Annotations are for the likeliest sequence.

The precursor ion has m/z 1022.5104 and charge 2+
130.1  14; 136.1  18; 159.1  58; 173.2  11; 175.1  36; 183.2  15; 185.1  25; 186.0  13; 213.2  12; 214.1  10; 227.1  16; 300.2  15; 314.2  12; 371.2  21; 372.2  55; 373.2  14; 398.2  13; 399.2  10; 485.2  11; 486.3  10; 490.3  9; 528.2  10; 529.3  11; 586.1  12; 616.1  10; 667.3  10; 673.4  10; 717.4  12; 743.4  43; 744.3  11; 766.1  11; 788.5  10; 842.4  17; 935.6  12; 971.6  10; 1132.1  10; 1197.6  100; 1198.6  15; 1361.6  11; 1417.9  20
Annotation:
175.1: y1
490.3: y4
743.4: y7
842.4: y8
971.6: y9
1197.6: y11
372.2: b3
485.2: b4
371.2: y3-18
667.3: b7-17
528.2: a5
136.1: Imm-Y
159.1: Imm-W
373.2: b3 13C
744.3: y7 13C
1198.6: y11 13C
Best candidate: NAWLAAGYPEEVPGVTVDR
Chance of being right: 0.99
PTMs: none
Molecular formula: C92H138N24O29
Precursor error: +0.0 ppm
Explained intensity: 59%
Bonds covered: 8 of 18
Protein match: Acetyl-CoA acetyltransferase (MSMEG_6008, A0R4Z5)
Precursor neutral mass: 2043.006 Da
Order not fixed by the main ion series: N1-W3, A5-Y8, P9-E10, P13-V15, T16-D18

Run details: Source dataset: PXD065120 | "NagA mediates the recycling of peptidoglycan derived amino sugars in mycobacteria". Sampled organism(s): Mycolicibacterium smegmatis. Experimental condition: material: whole cells; medium: Middlebrook 7H9; time: mid-exponential phase (OD600 0.8); genotype: nagA deletion mutant. The proteins underwent trypsin digestion. Instrument = Orbitrap Fusion. MS2 resolution: low (0.5 m/z tolerance).